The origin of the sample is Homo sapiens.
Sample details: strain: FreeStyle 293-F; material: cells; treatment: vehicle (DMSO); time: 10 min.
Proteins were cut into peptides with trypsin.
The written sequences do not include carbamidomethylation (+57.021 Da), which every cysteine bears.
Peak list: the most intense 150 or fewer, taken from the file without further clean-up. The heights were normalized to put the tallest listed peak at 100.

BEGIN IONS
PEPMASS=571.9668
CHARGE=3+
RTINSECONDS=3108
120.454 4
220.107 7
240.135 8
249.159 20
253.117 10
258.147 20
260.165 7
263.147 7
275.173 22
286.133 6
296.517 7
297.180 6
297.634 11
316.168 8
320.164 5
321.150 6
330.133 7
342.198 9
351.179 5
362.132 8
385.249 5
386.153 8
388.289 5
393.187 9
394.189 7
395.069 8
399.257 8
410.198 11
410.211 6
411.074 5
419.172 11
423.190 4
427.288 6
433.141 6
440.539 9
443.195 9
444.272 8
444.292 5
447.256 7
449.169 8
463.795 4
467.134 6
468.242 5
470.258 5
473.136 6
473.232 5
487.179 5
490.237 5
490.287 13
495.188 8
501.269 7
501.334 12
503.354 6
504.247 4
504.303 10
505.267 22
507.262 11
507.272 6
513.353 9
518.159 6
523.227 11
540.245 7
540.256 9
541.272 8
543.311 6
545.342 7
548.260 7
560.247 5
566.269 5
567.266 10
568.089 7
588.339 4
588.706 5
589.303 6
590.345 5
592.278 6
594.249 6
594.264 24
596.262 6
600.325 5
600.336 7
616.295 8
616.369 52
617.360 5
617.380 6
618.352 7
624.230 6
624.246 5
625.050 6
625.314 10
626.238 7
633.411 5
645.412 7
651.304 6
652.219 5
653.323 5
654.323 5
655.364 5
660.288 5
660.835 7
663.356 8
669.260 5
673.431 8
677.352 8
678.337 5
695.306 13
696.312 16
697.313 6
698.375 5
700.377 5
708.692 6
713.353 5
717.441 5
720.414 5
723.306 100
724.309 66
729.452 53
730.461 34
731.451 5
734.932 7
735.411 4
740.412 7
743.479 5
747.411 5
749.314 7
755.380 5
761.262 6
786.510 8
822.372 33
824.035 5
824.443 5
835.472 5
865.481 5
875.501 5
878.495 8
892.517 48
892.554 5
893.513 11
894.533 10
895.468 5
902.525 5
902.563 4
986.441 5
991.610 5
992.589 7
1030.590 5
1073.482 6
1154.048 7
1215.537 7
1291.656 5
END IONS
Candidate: VHGGDGAEVYIDLLQK
P(correct): 99%
Modified residues: none
Chemical formula: C76H120N20O25
Theoretical neutral mass: 1712.8733 Da
Error: +3.0 ppm
Bonds covered: 9 of 15
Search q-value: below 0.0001
Protein's organism: Homo sapiens
Measured neutral mass: 1712.879 Da
Order not shown by the fragments: V1-G4, D5-G6, Q15-K16
Assignments:
  275.17 y2
  501.33 y4
  616.37 y5
  729.45 y6
  892.52 y7
  351.18 b4
  523.23 b6
  594.26 b7
  297.63 b7++
  723.31 b8
  822.37 b9
  258.15 y2-NH3
  875.50 y7-NH3
  566.27 a7
  470.26 int. DLLQ
  505.27 int. EVYI
  724.31 b8 isotope
  730.46 y6 isotope
  893.51 y7 isotope